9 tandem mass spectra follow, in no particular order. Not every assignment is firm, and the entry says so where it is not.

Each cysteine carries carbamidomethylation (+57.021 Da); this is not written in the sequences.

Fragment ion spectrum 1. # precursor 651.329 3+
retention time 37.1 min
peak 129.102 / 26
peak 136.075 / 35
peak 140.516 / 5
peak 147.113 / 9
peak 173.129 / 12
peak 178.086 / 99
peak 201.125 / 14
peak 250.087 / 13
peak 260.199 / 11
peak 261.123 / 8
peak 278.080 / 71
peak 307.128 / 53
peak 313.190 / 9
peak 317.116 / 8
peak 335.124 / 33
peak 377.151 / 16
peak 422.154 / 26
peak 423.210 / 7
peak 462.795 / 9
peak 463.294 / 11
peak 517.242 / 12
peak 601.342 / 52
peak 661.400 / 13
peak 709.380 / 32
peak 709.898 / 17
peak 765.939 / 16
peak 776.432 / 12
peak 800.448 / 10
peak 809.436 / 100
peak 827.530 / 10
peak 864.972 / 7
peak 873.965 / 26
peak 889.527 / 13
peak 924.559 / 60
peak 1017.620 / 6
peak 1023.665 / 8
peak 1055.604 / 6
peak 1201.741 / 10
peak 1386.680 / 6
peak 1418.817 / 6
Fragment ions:
| m/z | ion |
|---|---|
| 147.113 | y1 |
| 260.199 | y2 |
| 661.400 | y6 |
| 601.342 | y11^2 |
| 709.380 | y13^2 |
| 809.436 | y15^2 |
| 873.965 | y16^2 |
| 335.124 | b2 |
| 422.154 | b3 |
| 129.102 | y1-H2O |
| 800.448 | y15-H2O^2 |
| 317.116 | b2-H2O |
| 178.086 | a1 |
| 307.128 | a2 |
| 173.129 | SL-CO internal |
| 201.125 | SL internal |
| 136.075 | immonium Y |
Interpretation: [Acetyl]-YESLTDPSKLDSGKELK, probability 0.90
Elemental formula: C85H138N20O32
Explained intensity: 62%
Precursor neutral mass: 1950.965 Da

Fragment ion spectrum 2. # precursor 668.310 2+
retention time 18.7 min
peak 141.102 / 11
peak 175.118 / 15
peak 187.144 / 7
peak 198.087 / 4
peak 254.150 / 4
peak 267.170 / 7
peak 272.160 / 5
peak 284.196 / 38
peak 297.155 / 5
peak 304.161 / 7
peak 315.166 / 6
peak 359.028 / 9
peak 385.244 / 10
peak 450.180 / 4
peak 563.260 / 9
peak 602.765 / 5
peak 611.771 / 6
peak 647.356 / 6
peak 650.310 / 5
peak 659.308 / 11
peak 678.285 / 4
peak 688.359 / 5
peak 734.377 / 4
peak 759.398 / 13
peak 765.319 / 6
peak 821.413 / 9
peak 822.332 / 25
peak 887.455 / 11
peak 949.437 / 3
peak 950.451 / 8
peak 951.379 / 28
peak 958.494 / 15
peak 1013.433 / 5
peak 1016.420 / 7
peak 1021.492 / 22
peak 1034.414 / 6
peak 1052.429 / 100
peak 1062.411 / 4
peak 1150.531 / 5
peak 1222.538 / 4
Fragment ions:
| m/z | ion |
|---|---|
| 175.118 | y1 |
| 450.180 | y3 |
| 563.260 | y4 |
| 678.285 | y5 |
| 765.319 | y6 |
| 822.332 | y7 |
| 951.379 | y8 |
| 1052.429 | y9 |
| 284.196 | b2 |
| 385.244 | b3 |
| 1034.414 | y9-H2O |
| 267.170 | b2-NH3 |
| 659.308 | precursor-H2O^2 |
Interpretation: [Acetyl]-LKTEGSDLCDR, probability 0.60; LK[Acetyl]TEGSDLCDR, probability 0.30
Protein's organism: Homo sapiens
Precursor neutral mass: 1334.605 Da

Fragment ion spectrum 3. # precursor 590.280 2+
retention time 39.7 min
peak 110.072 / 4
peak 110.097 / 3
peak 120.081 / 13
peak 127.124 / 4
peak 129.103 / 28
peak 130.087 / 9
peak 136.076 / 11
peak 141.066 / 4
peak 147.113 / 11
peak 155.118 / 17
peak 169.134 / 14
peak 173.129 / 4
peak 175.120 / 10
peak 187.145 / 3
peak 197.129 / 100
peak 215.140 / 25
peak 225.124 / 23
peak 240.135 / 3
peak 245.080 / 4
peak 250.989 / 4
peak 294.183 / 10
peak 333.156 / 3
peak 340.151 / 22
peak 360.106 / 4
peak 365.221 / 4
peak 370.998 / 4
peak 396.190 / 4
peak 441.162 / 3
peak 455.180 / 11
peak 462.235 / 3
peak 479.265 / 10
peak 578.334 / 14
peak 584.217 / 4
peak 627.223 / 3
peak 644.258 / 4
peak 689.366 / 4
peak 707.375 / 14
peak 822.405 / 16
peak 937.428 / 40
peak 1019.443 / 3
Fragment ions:
| m/z | ion |
|---|---|
| 147.113 | y1 |
| 294.183 | y2 |
| 365.221 | y3 |
| 479.265 | y4 |
| 578.334 | y5 |
| 707.375 | y6 |
| 822.405 | y7 |
| 937.428 | y8 |
| 129.103 | y1-H2O |
| 130.087 | y1-NH3 |
| 462.235 | y4-NH3 |
| 689.366 | y6-H2O |
| 225.124 | b2-H2O |
| 340.151 | b3-H2O |
| 455.180 | b4-H2O |
| 215.140 | a2 |
| 245.080 | DE internal |
| 333.156 | NAF internal |
| 360.106 | DDE internal |
| 120.081 | immonium F |
Interpretation: [Acetyl]-SLDDEVNAFK, probability 0.99
Elemental formula: C51H78N12O20
Explained intensity: 57%
Protein's organism: Homo sapiens
Precursor neutral mass: 1178.545 Da

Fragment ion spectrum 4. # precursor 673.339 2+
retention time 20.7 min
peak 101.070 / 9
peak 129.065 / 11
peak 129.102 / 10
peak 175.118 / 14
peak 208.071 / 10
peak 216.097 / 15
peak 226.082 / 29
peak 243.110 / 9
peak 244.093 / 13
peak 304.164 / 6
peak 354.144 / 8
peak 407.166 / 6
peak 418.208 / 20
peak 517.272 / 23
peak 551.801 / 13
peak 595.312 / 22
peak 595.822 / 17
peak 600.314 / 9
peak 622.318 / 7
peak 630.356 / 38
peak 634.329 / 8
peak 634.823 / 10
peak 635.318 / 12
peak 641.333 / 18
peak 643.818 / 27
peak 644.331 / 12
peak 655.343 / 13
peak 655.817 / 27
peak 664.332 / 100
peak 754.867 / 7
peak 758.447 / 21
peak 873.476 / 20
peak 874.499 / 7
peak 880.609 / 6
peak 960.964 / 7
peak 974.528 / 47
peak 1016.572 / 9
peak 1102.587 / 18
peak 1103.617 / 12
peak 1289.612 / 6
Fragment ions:
| m/z | ion |
|---|---|
| 175.118 | y1 |
| 304.164 | y2 |
| 418.208 | y3 |
| 517.272 | y4 |
| 630.356 | y5 |
| 758.447 | y6 |
| 873.476 | y7 |
| 974.528 | y8 |
| 1102.587 | y9 |
| 551.801 | y9^2 |
| 595.312 | y10^2 |
| 244.093 | b2 |
| 226.082 | b2-H2O |
| 354.144 | b3-H2O |
| 129.065 | a1 |
| 216.097 | a2 |
| 664.332 | precursor-H2O^2 |
| 101.070 | immonium Q |
Interpretation: [Acetyl]-NSQTDKLVNER, probability 0.99
Elemental formula: C54H92N18O22
Explained intensity: 63%
Protein's organism: Homo sapiens
Precursor neutral mass: 1344.663 Da

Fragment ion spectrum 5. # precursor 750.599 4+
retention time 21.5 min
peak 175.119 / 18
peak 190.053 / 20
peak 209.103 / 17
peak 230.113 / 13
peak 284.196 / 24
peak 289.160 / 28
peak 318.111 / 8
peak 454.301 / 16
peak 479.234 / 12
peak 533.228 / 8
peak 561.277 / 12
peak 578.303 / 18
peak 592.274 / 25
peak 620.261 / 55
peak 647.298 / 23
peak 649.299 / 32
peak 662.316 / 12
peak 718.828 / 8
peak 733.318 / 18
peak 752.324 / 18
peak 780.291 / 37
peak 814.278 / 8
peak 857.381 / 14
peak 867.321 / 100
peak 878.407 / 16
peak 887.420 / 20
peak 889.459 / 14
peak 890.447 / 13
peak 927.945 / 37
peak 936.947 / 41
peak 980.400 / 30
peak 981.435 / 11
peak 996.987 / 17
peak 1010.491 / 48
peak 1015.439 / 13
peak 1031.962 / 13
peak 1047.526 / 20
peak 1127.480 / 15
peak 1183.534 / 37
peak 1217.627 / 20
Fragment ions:
| m/z | ion |
|---|---|
| 175.119 | y1 |
| 289.160 | y2 |
| 533.228 | y4 |
| 620.261 | y5 |
| 780.291 | y6 |
| 867.321 | y7 |
| 980.400 | y8 |
| 1127.480 | y9 |
| 209.103 | b2 |
| 479.234 | b5 |
| 578.303 | b6 |
| 887.420 | b17^2 |
| 936.947 | b18^2 |
| 1010.491 | b19^2 |
| 561.277 | b6-NH3 |
| 662.316 | b7-NH3 |
| 878.407 | b17-H2O^2 |
| 927.945 | b18-H2O^2 |
| 230.113 | AAS internal |
Interpretation: AHAAQVTCVAASPHK[Acetyl]DSVFLSCSEDNR, probability 0.80; [Acetyl]-AHAAQVTCVAASPHKDSVFLSCSEDNR, probability 0.05
Protein's organism: Homo sapiens
Precursor neutral mass: 2998.367 Da

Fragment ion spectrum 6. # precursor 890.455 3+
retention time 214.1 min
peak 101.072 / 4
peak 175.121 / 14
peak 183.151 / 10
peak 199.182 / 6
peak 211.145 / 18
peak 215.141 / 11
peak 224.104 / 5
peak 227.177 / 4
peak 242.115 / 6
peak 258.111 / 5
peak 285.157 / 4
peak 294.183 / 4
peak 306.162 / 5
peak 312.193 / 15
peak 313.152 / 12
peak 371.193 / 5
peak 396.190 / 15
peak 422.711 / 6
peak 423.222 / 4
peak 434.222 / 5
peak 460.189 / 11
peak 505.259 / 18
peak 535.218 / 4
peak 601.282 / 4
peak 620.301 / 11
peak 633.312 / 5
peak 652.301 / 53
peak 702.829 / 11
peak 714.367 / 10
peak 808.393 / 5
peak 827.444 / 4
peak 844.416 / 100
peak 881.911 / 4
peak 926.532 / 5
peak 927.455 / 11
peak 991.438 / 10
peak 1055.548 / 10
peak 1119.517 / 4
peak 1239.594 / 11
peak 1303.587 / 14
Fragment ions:
| m/z | ion |
|---|---|
| 175.121 | y1 |
| 306.162 | y2 |
| 434.222 | y3 |
| 505.259 | y4 |
| 633.312 | y5 |
| 844.416 | y7 |
| 422.711 | y7^2 |
| 991.438 | y8 |
| 1119.517 | y10 |
| 1303.587 | y12 |
| 652.301 | y12^2 |
| 702.829 | y13^2 |
| 227.177 | b2 |
| 714.367 | b6 |
| 827.444 | b7 |
| 926.532 | b8 |
| 1055.548 | b9 |
| 927.455 | y8-CH4SO |
| 1239.594 | y12-CH4SO |
| 620.301 | y12-CH4SO^2 |
| 199.182 | a2 |
| 183.151 | PL-CO internal |
| 211.145 | PL internal |
| 215.141 | LT internal |
| 224.104 | PSG-H2O internal |
| 242.115 | PSG internal |
| 258.111 | QE internal |
| 294.183 | PLT-H2O internal |
| 312.193 | PLT internal |
| 313.152 | PSGA internal |
| 371.193 | LQE internal |
| 460.189 | PSGAM[Oxidation] internal |
| 101.072 | immonium Q |
Interpretation: LLQETELVEPLTPSGAM[Oxidation]PNQAQMR, probability 0.99
Elemental formula: C113H189N31O39S2
Explained intensity: 91%
Protein's organism: Homo sapiens
Precursor neutral mass: 2668.343 Da

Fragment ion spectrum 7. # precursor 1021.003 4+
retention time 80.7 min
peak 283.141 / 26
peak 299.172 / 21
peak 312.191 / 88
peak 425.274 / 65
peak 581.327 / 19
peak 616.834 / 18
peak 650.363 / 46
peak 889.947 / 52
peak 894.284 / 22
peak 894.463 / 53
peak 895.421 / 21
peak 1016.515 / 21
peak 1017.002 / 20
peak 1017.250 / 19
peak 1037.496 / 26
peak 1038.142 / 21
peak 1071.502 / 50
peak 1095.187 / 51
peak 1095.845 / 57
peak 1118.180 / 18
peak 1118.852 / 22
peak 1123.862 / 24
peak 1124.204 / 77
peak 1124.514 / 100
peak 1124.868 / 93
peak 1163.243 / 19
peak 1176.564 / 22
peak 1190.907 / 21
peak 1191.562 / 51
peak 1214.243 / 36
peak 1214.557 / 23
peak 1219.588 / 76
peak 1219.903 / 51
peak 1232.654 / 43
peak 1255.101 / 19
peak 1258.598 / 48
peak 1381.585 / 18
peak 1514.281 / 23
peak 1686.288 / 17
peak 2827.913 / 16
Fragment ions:
| m/z | ion |
|---|---|
| 650.363 | y5 |
| 1232.654 | y10 |
| 616.834 | y10^2 |
| 1037.496 | y27^3 |
| 1123.862 | y30^3 |
| 1219.588 | y33^3 |
| 312.191 | b3 |
| 425.274 | b4 |
| 581.327 | b6-H2O |
| 1016.515 | precursor-H2O^4 |
| 299.172 | GLQ internal |
| 1124.204 | y30^3 M+1 |
Interpretation: TPLLSSLSATSNNSTVACIDRN[Deamidated]GLQSCPIKEDSFLQR, probability 0.35; TPLLSSLSATSNN[Deamidated]STVACIDRNGLQSCPIKEDSFLQR, probability 0.05; TPLLSSLSATSN[Deamidated]NSTVACIDRNGLQSCPIKEDSFLQR, probability 0.05; TPLLSSLSATSNNSTVACIDRNGLQ[Deamidated]SCPIKEDSFLQR, probability 0.05
Precursor neutral mass: 4079.983 Da

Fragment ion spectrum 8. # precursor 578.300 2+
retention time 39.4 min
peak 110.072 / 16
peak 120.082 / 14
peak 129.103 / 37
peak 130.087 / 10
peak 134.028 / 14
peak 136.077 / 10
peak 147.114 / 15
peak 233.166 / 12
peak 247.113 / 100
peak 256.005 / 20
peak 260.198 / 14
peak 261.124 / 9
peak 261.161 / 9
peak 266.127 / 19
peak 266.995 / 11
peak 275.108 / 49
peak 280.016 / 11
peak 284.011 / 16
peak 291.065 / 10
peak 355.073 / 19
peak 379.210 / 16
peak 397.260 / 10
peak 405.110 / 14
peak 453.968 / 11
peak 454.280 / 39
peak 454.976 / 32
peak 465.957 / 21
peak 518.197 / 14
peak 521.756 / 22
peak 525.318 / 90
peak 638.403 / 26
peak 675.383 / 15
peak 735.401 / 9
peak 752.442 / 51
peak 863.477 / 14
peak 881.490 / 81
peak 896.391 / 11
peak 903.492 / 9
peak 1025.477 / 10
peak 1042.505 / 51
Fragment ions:
| m/z | ion |
|---|---|
| 147.114 | y1 |
| 260.198 | y2 |
| 397.260 | y3 |
| 454.280 | y4 |
| 525.318 | y5 |
| 638.403 | y6 |
| 1042.505 | y9 |
| 521.756 | y9^2 |
| 518.197 | b4 |
| 896.391 | b8 |
| 129.103 | y1-H2O |
| 130.087 | y1-NH3 |
| 1025.477 | y9-NH3 |
| 266.127 | AGH internal |
| 379.210 | IAGH internal |
| 405.110 | CEN[Deamidated] internal |
| 110.072 | immonium H |
Interpretation: LCEN[Deamidated]IAGHLK, probability 0.99
Elemental formula: C49H82N14O16S
Explained intensity: 43%
Protein's organism: Homo sapiens
Precursor neutral mass: 1154.585 Da

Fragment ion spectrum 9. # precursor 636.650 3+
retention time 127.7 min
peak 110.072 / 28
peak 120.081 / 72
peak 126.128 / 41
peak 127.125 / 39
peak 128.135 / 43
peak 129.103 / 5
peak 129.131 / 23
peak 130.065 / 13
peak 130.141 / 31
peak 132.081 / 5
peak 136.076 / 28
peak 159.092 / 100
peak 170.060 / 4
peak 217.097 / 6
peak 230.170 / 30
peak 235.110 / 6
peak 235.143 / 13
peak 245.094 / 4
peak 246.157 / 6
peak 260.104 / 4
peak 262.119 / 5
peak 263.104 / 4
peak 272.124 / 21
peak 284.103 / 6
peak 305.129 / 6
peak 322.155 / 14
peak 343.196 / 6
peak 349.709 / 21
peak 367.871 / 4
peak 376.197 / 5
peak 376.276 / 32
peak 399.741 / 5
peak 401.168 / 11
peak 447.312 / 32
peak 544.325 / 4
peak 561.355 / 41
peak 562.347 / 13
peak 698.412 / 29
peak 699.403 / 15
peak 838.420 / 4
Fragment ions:
| m/z | ion |
|---|---|
| 262.119 | b2 |
| 129.103 | y1-H2O |
| 245.094 | b2-NH3 |
| 272.124 | VDG internal |
| 401.168 | DGVE internal |
| 110.072 | immonium H |
| 120.081 | immonium F |
| 136.076 | immonium Y |
| 159.092 | immonium W |
Interpretation: FNWYVDGVEVHN[Deamidated]AKTK, probability 0.35; FNWYVDGVEVHNAKTK picked at isotope +1, probability 0.20
Precursor neutral mass: 1906.928 Da

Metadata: Sampled organism(s): Homo sapiens. Digestion: trypsin. MS/MS fragmentation: HCD.